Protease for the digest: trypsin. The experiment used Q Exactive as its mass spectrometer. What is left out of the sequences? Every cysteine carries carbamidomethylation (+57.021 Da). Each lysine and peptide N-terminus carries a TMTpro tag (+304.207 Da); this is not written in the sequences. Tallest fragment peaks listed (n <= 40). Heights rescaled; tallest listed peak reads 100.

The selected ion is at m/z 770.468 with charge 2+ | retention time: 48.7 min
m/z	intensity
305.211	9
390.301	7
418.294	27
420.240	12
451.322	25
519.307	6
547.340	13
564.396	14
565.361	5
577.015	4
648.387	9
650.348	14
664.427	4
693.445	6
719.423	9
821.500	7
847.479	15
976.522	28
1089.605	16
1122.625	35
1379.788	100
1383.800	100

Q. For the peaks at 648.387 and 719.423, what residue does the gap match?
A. The gap amounts to 71.036; the matching residue is alanine (A) at residue mass 71.037.

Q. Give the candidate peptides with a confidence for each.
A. IETAQELK
Confidence: almost certain, 99%

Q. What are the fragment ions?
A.
1122.625	y7
976.522	b6
418.294	b1
451.322	y1
1089.605	b7
847.479	b5
564.396	y2
547.340	b2
305.211	intact tag
719.423	b4
648.387	b3
821.500	y4
390.301	a1
693.445	y3

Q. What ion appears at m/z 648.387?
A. The peak at m/z 648.387 is b3: the first 3 residues (IET), charge 1+.

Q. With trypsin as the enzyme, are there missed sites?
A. No, none.

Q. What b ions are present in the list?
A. b1, b2, b3, b4, b5, b6 and b7.